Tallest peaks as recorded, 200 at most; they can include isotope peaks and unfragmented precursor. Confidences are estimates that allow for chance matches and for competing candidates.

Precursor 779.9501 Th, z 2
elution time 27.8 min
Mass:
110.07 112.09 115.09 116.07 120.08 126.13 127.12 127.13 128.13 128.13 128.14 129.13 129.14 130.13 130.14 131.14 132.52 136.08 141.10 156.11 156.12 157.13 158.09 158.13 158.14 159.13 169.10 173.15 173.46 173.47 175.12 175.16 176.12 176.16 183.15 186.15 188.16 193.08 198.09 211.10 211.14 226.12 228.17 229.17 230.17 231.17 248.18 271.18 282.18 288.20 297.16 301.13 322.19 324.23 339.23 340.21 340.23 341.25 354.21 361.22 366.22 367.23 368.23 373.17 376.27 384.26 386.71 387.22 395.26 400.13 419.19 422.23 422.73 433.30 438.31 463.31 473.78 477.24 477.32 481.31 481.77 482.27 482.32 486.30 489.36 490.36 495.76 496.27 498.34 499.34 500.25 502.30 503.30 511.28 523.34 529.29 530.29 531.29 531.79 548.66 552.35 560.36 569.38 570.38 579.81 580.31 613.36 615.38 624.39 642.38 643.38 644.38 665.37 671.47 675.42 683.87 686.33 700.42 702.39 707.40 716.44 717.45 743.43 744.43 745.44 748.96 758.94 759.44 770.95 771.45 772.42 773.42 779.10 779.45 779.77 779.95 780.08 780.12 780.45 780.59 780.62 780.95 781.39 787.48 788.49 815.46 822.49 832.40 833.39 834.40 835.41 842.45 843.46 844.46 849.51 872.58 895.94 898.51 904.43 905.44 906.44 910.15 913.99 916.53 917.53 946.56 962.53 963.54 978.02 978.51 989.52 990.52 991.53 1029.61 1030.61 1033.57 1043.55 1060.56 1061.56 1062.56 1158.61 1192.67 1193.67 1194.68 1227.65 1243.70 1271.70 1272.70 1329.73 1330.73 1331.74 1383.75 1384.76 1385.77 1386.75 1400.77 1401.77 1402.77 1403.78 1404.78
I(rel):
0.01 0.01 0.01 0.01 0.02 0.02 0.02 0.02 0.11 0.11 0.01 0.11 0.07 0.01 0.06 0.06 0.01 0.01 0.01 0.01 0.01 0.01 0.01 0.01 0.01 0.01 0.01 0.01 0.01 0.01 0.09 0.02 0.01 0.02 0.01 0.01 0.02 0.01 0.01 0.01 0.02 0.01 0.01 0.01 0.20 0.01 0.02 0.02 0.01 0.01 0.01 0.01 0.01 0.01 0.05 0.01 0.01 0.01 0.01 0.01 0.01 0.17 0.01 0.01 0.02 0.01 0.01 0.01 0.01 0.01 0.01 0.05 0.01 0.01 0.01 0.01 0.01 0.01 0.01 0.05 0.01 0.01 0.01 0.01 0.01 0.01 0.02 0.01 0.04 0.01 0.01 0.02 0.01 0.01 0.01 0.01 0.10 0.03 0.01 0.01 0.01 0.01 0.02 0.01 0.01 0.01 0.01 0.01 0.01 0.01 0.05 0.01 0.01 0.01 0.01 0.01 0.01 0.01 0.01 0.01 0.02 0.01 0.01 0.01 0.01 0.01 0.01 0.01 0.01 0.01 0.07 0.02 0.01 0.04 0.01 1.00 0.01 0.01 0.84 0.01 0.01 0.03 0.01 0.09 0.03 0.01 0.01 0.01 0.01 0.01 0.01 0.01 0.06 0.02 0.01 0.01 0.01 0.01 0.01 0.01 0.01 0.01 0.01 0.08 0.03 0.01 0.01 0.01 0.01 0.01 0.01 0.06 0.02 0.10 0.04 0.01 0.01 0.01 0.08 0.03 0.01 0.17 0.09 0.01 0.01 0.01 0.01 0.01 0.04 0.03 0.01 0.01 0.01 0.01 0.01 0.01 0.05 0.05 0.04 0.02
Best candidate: [+229.1629]-HYIEAFAPLLR
Chance of being right: 99%
Elemental formula: C72[13C]4H116N17[15N]O17 | Mass error: -0.9 ppm | Cleavages seen: 10 of 10 | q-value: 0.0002 | Neutral mass: 1557.886 Da | Residues the ladder does not order: none
Fragment assignments: 175.12 -> y1, 288.20 -> y2, 498.34 -> y4, 569.38 -> y5, 716.44 -> y6, 787.48 -> y7, 916.53 -> y8, 1029.61 -> y9, 1192.67 -> y10, 367.23 -> b1, 530.29 -> b2, 643.38 -> b3, 772.42 -> b4, 843.46 -> b5, 422.23 -> b5++, 990.52 -> b6, 495.76 -> b6++, 1061.56 -> b7, 531.29 -> b7++, 1158.61 -> b8, 579.81 -> b8++, 1271.70 -> b9, 158.09 -> y1-NH3, 271.18 -> y2-NH3, 384.26 -> y3-NH3, 481.31 -> y4-NH3, 552.35 -> y5-NH3, 898.51 -> y8-H2O, 1043.55 -> b7-H2O, 339.23 -> a1, 502.30 -> a2, 615.38 -> a3, 744.43 -> a4, 815.46 -> a5, 962.53 -> a6, 1033.57 -> a7, 1243.70 -> a9, 770.95 -> precursor-H2O++, 779.95 -> precursor++, 141.10 -> int(AP-CO), 169.10 -> int(AP), 183.15 -> int(PL-CO), 211.14 -> int(PL), 282.18 -> int(APL), 324.23 -> int(PLL), 395.26 -> int(APLL), 419.19 -> int(EAFA), 477.24 -> int(YIEA), 110.07 -> H immonium, 112.09 -> R-NH3 immonium, 120.08 -> F immonium, 136.08 -> Y immonium, 230.17 -> tag ion, 126.13 -> reporter, 127.12 -> reporter, 127.13 -> reporter, 128.13 -> reporter, 128.13 -> reporter, 128.14 -> reporter, 129.13 -> reporter, 129.14 -> reporter, 130.13 -> reporter, 130.14 -> reporter, 131.14 -> reporter, 176.12 -> y1 M+1, 231.17 -> tag ion M+1, 340.23 -> a1 M+1, 368.23 -> b1 M+1, 422.73 -> b5++ M+1, 482.32 -> y4-NH3 M+1, 496.27 -> b6++ M+1, 499.34 -> y4 M+1, 503.30 -> a2 M+1, 531.79 -> b7++ M+1, 570.38 -> y5 M+1, 580.31 -> b8++ M+1, 644.38 -> b3 M+1, 717.45 -> y6 M+1, 771.45 -> precursor-H2O++ M+1, 773.42 -> b4 M+1, 780.45 -> precursor++ M+1, 780.95 -> precursor++ M+2, 788.49 -> y7 M+1, 844.46 -> b5 M+1, 917.53 -> y8 M+1, 963.54 -> a6 M+1, 991.53 -> b6 M+1, 1030.61 -> y9 M+1, 1062.56 -> b7 M+1, 1193.67 -> y10 M+1, 1194.68 -> y10 M+2, 1272.70 -> b9 M+1

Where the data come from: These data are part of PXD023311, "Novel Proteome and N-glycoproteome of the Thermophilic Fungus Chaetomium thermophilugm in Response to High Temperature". The origin of the sample is Thermochaetoides thermophila. Experimental condition: strain: CGMCC 3.17990; material: mycelium; medium: CCM medium; time: 3 days growth; temperature: 30, 50 and 55 °C mixed in one TMT set; fraction: 9. Peptides were generated by digestion with trypsin. Fragment spectra were generated by HCD and measured on Q Exactive Plus.